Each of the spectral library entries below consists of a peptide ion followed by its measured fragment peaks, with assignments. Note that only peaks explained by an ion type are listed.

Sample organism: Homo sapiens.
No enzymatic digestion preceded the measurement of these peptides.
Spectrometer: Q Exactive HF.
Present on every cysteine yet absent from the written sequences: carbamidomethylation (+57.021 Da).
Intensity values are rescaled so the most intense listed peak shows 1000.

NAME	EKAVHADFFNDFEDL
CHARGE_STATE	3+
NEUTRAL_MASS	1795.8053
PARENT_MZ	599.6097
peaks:
132.102 : 383 y1
229.119 : 123 y2-H2O
240.135 : 89 b2-H2O
247.129 : 490 y2
377.146 : 104 int(FND)
392.145 : 92 int(DFE)
751.374 : 75 b7
880.434 : 194 b8-H2O
898.446 : 77 b8
1027.495 : 162 b9-H2O
1045.515 : 175 b9
1141.553 : 68 b10-H2O
1159.545 : 108 b10
1256.570 : 555 b11-H2O
1274.580 : 1000 b11
1393.655 : 109 a12
1421.650 : 100 b12
1550.698 : 62 b13
Estimated confidence: 0.99